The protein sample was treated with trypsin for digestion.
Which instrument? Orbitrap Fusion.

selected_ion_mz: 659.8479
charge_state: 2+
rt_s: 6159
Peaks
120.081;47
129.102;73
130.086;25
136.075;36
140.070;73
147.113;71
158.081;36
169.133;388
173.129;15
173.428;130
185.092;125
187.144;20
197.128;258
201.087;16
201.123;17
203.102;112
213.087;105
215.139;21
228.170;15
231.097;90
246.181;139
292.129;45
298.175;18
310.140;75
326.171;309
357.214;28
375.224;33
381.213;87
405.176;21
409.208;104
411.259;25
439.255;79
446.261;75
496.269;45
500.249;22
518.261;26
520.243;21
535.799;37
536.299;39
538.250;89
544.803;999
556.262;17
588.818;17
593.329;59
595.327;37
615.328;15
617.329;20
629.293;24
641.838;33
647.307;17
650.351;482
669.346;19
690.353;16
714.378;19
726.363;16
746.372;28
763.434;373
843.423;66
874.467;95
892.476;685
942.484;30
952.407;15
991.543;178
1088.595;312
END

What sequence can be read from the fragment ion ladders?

Precursor: m/z 659.8479; charge: 2+; neutral mass: 1317.681 Da.

y-ion ladder, read starting at the C-terminus, from H2O plus a proton (19.018):
y1 147.113: +128.095 = K
y2 246.181: +99.068 = V
y3 375.224: +129.043 = E
y4 446.261: +71.037 = A
y5 593.329: +147.068 = F
y6 650.351: +57.022 = G
y7 763.434: +113.083 = L/I
y8 892.476: +129.042 = E
y9 991.543: +99.067 = V
y10 1088.595: +97.052 = P
The whole peptide (MH+) lies 230.09 above the last y ion, matching a gap that could be E + T, or M + V

Starting from a proton (1.007), the b series reads from the N-terminus:
b2 231.097: +230.090 = a gap that could be E + T, or M + V
b(n) 556.262: +325.165 = unidentified residues
b(n) 669.346: +113.084 = L/I
b(n) 726.363: +57.017 = G

Reading, N- to C-terminus: [230.090 Da]PVELGFAEVK (unresolved stretches are given as masses). L stands for leucine or isoleucine, which have the same mass.

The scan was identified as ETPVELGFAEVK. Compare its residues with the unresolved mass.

230.090 Da is ET, whose residues add up to 230.090.
The peptide's calculated mass is 1317.682 Da.

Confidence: 99%
Peaks accounted for:
544.80 → y10++
892.48 → y8+
650.35 → y6+
169.13 → internal PV-CO
763.43 → y7+
1088.60 → y10+
326.17 → internal PVE
197.13 → internal PV
991.54 → y9+
246.18 → y2+
203.10 → a2+
213.09 → b2-H2O+
409.21 → b4-H2O+
874.47 → y8-H2O+
231.10 → b2+
538.25 → b5-H2O+
439.26 → internal PVEL
446.26 → y4+
310.14 → b3-H2O+
129.10 → y1-H2O+
147.11 → y1+
593.33 → y5+
120.08 → imm(F)
536.30 → y10-H2O++ isotope
595.33 → y11++
535.80 → y10-H2O++
375.22 → y3+
357.21 → y3-H2O+
130.09 → y1-NH3+
405.18 → internal GFAE
669.35 → b6+
298.18 → internal TPV
556.26 → b5+
726.36 → b7+
201.09 → internal AE
228.17 → y2-H2O+